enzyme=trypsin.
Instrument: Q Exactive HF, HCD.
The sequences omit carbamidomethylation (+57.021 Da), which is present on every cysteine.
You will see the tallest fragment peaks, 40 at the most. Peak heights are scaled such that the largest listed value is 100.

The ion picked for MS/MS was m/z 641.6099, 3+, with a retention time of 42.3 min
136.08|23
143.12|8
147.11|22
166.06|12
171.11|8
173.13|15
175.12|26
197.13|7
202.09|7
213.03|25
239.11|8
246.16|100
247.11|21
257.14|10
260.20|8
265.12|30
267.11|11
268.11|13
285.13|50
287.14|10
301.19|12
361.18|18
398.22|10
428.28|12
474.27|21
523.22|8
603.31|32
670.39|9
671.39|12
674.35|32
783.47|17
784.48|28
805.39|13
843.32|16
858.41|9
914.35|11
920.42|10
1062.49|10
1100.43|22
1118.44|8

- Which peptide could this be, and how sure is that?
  {"EYSSEHQAADMAEIDAR": "99%"}

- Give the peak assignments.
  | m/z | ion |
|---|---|
| 175.12 | y1 |
| 246.16 | y2 |
| 361.18 | y3 |
| 474.27 | y4 |
| 603.31 | y5 |
| 674.35 | y6 |
| 805.39 | y7 |
| 920.42 | y8 |
| 1062.49 | y10 |
| 1118.44 | b10 |
| 843.32 | b7-H2O |
| 1100.43 | b10-H2O |
| 265.12 | a2 |
| 239.11 | int EH-CO |
| 267.11 | int EH |
| 136.08 | imm(Y) |

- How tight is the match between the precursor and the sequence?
  Since the calculated m/z is 641.6110, the error works out to -1.7 ppm.

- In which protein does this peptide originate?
  Centrosomal protein CCDC61 (CCDC61, Q9Y6R9, Homo sapiens), residues 481 to 497.